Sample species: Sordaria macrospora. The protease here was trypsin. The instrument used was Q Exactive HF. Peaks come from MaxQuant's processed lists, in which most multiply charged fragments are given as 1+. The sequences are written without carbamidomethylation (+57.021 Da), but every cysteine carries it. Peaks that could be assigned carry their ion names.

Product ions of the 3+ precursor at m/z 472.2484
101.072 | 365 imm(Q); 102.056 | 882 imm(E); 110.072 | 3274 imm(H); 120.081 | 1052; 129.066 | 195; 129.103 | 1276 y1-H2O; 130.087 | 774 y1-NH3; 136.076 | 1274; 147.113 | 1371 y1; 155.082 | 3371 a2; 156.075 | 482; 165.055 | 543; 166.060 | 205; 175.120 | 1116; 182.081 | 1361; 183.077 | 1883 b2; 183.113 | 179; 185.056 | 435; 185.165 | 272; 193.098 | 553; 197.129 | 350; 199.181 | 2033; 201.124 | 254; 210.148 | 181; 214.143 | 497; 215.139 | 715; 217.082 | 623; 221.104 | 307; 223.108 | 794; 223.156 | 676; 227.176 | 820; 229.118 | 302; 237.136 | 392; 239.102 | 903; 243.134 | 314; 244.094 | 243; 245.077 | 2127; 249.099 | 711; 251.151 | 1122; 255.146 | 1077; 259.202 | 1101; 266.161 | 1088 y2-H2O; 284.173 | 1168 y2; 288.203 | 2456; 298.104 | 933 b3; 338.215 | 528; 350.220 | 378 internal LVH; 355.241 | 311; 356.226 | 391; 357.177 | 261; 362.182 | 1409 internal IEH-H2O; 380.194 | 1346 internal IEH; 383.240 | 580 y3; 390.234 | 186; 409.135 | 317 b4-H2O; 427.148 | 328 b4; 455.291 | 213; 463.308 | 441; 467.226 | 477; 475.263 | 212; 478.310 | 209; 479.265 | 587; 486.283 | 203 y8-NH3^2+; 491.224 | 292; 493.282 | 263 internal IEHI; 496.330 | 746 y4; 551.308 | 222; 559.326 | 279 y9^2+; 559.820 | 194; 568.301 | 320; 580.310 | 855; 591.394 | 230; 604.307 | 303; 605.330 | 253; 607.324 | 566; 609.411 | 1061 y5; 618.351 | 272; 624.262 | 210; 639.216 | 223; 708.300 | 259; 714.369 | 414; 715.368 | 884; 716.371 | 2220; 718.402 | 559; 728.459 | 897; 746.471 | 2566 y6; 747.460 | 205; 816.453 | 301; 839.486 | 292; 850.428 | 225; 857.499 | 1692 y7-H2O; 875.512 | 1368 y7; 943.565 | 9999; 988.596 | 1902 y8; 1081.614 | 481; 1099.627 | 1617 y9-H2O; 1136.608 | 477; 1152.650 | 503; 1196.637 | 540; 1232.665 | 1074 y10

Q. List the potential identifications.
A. [Gln->pyro-Glu]-QADEIEHILVHK
Est. probability: 0.99